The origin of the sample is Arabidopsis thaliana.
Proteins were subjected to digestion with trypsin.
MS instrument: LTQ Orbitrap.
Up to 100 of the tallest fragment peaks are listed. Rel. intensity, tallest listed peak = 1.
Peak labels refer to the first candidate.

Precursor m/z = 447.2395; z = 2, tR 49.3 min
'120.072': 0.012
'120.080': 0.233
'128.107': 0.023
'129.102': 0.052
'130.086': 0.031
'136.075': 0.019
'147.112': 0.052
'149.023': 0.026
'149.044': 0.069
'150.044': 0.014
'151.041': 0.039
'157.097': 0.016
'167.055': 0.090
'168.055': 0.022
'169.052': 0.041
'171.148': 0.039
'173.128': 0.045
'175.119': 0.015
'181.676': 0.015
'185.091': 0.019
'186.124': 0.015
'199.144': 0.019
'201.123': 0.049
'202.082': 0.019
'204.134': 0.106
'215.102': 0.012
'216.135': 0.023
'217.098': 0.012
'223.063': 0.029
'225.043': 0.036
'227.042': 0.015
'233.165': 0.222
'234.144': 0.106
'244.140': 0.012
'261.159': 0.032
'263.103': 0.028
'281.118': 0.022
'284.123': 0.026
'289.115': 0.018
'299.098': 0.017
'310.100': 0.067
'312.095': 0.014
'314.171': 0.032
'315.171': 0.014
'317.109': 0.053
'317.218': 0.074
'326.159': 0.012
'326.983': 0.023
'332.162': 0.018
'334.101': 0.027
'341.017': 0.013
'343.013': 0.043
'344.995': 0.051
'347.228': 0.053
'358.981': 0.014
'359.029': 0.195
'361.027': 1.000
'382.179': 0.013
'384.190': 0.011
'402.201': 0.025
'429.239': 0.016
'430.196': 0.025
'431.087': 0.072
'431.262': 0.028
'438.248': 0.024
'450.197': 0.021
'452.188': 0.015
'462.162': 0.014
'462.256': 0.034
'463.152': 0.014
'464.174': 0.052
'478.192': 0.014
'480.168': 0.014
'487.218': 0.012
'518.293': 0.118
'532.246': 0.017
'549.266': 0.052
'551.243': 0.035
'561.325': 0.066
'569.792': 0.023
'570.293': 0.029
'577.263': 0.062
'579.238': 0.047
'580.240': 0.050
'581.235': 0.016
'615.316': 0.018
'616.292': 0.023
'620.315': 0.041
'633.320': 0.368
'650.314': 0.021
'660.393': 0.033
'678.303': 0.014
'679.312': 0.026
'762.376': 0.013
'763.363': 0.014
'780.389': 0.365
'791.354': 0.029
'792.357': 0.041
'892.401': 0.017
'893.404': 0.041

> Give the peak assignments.
m/z 147.112: y1
m/z 204.134: y2
m/z 317.218: y3
m/z 431.262: y4
m/z 216.135: y4++
m/z 518.293: y5
m/z 633.320: y6
m/z 780.389: y7
m/z 261.159: b2
m/z 577.263: b5
m/z 129.102: y1-H2O
m/z 130.086: y1-NH3
m/z 186.124: y2-H2O
m/z 615.316: y6-H2O
m/z 616.292: y6-NH3
m/z 762.376: y7-H2O
m/z 763.363: y7-NH3
m/z 233.165: a2
m/z 549.266: a5
m/z 299.098: int DSN-H2O
m/z 317.109: int DSN
m/z 430.196: int DSNI
m/z 464.174: int FDSN
m/z 120.080: imm. F

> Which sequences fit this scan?
IFDSNIGK (prob. 99%)

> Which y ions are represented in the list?
y1, y2, y3, y4, y5, y6 and y7.

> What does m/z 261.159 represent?
Assignment for m/z 261.159: b2, i.e. the first 2 residues (IF), charge 1+.

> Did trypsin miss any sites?
Zero missed sites.